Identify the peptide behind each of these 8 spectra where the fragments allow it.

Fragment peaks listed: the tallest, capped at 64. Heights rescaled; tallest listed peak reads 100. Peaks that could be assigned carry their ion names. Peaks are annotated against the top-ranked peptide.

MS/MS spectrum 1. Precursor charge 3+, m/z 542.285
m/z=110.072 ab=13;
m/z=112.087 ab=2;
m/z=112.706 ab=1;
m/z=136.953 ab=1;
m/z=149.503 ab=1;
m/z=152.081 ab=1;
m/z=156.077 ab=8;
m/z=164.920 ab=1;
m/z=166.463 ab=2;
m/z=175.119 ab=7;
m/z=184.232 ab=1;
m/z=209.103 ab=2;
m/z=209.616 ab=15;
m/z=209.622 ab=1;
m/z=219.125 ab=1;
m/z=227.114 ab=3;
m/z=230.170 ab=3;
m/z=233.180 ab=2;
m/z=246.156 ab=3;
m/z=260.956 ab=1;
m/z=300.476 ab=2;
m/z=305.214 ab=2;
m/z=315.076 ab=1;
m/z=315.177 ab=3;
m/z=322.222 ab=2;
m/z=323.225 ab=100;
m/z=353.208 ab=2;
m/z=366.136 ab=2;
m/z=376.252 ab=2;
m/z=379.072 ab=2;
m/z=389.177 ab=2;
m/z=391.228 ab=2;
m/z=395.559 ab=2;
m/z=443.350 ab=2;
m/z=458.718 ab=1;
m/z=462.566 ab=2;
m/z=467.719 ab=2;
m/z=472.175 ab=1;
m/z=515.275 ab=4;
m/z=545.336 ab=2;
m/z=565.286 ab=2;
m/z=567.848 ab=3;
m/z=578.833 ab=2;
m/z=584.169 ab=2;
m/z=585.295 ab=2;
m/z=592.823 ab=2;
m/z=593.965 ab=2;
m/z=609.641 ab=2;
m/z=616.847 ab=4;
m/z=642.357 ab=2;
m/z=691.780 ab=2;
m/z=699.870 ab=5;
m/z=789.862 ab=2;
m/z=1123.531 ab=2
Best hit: not identified

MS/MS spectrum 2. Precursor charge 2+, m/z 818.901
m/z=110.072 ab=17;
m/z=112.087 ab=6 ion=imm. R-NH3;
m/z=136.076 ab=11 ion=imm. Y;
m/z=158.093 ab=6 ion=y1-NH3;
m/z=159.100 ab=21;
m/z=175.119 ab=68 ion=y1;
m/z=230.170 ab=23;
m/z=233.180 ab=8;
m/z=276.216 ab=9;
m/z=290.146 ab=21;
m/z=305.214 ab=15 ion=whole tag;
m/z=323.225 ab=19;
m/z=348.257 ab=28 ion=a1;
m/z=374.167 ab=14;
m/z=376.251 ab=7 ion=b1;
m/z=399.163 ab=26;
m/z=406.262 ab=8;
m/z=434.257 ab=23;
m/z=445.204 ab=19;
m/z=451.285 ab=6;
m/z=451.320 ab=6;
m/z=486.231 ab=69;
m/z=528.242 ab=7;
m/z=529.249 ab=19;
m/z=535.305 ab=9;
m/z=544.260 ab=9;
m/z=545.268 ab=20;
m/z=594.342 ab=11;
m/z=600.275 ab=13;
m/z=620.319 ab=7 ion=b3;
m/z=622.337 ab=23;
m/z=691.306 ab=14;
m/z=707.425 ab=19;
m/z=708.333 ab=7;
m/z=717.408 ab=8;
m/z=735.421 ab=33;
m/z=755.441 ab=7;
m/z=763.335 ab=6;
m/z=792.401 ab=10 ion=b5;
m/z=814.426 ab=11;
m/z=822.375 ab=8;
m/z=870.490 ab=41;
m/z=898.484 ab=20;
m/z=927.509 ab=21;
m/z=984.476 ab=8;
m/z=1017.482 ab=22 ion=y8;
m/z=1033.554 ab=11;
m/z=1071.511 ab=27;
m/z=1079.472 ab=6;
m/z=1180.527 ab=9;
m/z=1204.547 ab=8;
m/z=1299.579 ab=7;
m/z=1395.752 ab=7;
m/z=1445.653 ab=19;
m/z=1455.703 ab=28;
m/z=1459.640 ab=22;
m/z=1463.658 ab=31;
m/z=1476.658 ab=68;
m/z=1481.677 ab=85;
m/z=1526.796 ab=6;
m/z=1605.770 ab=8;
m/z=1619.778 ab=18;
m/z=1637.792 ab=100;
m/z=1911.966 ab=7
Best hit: (tmtpro)-AEDTAIYYC(cam)AR - possible

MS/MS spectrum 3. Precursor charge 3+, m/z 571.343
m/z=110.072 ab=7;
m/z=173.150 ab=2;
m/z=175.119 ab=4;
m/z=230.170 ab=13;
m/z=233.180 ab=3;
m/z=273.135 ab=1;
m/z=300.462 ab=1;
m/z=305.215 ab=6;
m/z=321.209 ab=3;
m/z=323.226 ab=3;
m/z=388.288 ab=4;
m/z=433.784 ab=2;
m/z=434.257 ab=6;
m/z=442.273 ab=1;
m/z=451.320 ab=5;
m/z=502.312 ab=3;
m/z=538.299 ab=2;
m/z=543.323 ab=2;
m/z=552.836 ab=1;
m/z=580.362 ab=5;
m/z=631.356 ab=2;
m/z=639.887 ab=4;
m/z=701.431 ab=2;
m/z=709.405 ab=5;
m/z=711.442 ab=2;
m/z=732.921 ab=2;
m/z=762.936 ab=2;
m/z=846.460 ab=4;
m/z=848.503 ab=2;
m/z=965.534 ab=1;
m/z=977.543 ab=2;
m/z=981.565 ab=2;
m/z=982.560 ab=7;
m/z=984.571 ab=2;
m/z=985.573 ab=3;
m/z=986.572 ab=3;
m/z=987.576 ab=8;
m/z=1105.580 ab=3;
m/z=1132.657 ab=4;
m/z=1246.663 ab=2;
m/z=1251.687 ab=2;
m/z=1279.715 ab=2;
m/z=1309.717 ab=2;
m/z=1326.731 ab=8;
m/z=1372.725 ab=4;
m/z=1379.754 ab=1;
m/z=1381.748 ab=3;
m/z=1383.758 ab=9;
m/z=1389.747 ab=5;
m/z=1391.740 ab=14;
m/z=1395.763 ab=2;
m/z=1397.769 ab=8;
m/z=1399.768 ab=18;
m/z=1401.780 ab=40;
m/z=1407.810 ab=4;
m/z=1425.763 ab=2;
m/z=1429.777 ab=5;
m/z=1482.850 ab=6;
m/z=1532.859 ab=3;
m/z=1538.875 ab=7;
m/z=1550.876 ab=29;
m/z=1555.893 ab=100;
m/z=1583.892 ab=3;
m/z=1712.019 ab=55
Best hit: unidentified

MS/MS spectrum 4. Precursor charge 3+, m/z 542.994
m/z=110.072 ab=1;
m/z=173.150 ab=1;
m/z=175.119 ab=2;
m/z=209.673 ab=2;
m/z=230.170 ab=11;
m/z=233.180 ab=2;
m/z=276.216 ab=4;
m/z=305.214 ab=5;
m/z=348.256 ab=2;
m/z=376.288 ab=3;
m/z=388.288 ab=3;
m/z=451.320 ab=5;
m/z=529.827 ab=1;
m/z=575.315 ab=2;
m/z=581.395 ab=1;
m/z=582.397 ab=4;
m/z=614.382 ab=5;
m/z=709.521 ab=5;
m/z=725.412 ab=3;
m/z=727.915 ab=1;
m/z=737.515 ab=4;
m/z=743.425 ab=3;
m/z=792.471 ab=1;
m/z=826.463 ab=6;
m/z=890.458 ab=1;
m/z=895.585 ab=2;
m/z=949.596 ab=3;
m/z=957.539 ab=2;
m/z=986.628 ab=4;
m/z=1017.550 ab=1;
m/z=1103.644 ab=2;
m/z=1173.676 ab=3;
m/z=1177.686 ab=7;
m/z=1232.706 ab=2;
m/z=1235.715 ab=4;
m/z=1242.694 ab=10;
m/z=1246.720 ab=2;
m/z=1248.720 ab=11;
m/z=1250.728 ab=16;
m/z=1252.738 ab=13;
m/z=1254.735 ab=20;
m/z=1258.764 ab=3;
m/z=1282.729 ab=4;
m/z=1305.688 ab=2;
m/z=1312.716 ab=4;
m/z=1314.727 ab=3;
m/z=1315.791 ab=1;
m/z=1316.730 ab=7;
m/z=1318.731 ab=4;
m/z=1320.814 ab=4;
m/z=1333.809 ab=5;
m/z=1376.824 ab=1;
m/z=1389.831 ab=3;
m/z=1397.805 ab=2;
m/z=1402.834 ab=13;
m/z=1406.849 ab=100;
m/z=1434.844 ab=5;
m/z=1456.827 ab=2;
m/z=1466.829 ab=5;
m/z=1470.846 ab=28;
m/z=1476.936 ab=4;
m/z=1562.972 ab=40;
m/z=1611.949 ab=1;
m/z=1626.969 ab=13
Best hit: unknown

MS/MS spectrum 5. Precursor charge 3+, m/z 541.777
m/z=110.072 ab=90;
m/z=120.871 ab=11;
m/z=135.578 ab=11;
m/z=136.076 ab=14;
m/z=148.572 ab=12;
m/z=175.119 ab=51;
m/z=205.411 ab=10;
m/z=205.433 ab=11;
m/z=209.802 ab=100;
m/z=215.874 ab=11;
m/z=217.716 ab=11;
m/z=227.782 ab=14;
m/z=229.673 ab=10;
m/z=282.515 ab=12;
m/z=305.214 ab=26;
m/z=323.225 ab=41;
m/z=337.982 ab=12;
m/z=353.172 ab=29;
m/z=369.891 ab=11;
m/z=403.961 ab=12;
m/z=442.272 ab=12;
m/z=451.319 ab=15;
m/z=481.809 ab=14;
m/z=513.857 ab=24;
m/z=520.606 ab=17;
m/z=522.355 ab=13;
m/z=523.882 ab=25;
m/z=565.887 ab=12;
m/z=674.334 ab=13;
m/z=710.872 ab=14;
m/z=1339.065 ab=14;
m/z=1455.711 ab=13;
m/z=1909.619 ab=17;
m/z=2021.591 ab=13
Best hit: no confident match

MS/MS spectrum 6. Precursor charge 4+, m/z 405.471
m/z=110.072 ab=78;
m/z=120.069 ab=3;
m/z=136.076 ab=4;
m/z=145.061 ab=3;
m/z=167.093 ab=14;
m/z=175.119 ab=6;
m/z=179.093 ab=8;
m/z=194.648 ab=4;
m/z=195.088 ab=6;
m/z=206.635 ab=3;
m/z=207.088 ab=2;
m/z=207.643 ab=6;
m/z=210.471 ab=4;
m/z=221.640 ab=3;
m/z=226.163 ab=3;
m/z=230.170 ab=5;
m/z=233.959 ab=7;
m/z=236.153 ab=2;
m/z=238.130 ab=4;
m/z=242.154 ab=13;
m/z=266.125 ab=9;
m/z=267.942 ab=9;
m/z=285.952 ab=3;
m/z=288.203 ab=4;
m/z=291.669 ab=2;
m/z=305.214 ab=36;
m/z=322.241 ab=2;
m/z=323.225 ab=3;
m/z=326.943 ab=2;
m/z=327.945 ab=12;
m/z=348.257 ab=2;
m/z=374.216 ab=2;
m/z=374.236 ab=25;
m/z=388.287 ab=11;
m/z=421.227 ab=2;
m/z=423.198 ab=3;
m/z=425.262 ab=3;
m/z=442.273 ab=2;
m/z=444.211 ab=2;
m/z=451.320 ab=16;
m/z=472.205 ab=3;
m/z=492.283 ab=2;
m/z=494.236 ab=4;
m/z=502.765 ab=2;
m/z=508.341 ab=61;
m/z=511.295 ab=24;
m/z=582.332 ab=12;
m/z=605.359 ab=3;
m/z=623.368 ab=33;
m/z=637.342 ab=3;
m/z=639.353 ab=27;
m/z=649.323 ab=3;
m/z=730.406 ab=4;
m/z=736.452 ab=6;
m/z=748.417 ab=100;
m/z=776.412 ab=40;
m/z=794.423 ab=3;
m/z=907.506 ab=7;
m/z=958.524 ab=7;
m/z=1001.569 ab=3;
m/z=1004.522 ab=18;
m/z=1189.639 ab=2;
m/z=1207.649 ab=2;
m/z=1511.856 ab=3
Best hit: not identified

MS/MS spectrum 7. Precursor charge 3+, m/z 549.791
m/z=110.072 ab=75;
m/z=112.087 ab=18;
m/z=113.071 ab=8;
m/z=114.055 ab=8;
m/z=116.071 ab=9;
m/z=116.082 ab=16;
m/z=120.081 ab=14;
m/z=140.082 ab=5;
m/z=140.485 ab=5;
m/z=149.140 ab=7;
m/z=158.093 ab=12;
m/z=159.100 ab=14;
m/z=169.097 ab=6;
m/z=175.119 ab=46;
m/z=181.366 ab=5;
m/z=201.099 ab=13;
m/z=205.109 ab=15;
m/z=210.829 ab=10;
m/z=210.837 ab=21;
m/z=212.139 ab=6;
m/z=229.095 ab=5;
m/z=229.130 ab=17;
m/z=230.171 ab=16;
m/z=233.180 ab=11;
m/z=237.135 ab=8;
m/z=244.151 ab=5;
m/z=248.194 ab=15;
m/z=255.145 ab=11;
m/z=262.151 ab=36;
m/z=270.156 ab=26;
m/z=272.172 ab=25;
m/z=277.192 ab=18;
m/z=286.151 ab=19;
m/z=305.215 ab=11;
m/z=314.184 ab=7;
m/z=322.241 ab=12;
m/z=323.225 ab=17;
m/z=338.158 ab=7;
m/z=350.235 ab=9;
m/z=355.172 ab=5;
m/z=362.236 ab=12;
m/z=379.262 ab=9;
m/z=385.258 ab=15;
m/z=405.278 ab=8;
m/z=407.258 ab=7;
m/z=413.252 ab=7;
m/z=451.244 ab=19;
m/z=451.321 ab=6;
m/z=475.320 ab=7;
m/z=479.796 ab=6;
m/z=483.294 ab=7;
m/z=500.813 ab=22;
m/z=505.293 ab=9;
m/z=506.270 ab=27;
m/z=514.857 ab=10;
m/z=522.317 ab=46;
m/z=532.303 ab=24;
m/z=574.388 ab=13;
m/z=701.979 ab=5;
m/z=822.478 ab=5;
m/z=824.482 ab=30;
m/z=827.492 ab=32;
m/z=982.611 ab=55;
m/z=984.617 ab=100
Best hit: not identified

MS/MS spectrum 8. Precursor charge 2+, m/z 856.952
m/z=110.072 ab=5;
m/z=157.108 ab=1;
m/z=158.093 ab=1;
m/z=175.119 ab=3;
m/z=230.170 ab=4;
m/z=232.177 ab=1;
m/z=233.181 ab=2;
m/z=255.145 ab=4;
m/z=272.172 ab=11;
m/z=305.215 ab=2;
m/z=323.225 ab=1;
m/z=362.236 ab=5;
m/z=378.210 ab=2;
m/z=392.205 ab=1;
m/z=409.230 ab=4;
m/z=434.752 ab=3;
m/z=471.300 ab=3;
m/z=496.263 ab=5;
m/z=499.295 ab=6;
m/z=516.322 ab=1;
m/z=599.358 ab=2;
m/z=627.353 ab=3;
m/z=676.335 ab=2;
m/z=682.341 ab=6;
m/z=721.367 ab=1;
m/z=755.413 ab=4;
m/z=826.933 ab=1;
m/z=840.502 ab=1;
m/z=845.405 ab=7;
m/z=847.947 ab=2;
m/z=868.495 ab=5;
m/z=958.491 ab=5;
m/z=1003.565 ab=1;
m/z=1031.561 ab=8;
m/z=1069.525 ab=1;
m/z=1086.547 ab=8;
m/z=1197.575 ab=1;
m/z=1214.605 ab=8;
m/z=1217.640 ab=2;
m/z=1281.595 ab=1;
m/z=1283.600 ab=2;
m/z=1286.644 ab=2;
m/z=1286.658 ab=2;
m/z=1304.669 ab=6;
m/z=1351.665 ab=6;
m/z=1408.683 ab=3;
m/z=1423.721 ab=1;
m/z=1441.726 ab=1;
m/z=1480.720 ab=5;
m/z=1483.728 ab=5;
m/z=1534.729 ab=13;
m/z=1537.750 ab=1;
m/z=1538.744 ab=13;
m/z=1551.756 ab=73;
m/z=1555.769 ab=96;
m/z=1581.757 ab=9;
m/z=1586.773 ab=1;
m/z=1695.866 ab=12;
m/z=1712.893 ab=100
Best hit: unidentified

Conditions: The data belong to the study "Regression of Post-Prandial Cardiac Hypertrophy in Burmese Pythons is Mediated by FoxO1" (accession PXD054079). Species of origin: Python bivittatus. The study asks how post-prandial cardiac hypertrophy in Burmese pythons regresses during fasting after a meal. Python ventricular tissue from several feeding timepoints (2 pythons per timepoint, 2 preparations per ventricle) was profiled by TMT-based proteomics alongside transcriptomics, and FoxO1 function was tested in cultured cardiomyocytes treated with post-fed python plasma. Digestion of the proteins employed trypsin. Mass spectrometer: Q Exactive HF-X. These are deconvoluted peaks, so an ion of higher charge, the precursor included, can appear at its 1+ m/z.